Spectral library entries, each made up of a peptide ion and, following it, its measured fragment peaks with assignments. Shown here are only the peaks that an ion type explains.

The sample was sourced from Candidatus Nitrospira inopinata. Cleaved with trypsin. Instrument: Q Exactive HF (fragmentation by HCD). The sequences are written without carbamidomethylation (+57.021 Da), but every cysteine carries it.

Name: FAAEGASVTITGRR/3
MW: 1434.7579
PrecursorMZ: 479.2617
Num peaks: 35
102.056 3 immonium E
112.088 3 immonium R-NH3
115.087 3 internal-AA-CO
120.081 100 immonium F
143.082 3 internal-AA
173.093 7 internal-AE-CO
173.129 6 internal-VT-CO
175.119 18 y1
191.118 40 a2
201.087 6 internal-AE
201.124 3 internal-VT
215.140 8 internal-TI
219.113 28 b2
258.109 6 internal-AEG
290.150 4 b3
352.215 3 y6²⁺
371.217 3 y3-NH3
445.261 4 y8²⁺
472.263 4 y4-NH3
489.291 3 y4
500.288 2 y10-H2O²⁺
509.295 44 y10²⁺
564.811 6 y11-H2O²⁺
573.816 24 y11²⁺
585.349 3 y5-NH3
600.329 4 y12-H2O²⁺
609.335 77 y12²⁺
635.848 3 y13-H2O²⁺
644.853 36 y13²⁺
686.396 10 y6-NH3
703.422 5 y6
785.463 3 y7-NH3
872.497 4 y8-NH3
889.520 2 y8
1000.554 3 y10-NH3
Est. probability: 0.99

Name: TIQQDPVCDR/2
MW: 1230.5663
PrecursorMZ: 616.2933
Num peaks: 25
86.097 9 immonium L/I
101.072 28 immonium Q
175.119 24 y1
187.144 88 a2
215.139 17 b2
242.150 3 internal-IQ
257.125 5 internal-QQ
290.146 5 y2
323.653 15 y5²⁺
343.198 6 b3
372.152 6 internal-QQD
381.166 3 y6²⁺
433.151 4 y3-NH3
450.177 16 y3
500.220 36 y8-H2O²⁺
549.246 4 y4
629.272 3 y5-NH3
646.299 100 y5
761.326 20 y6
871.371 2 y7-H2O
872.359 6 y7-NH3
889.385 16 y7
999.431 3 y8-H2O
1000.418 12 y8-NH3
1017.444 19 y8
Est. probability: 0.99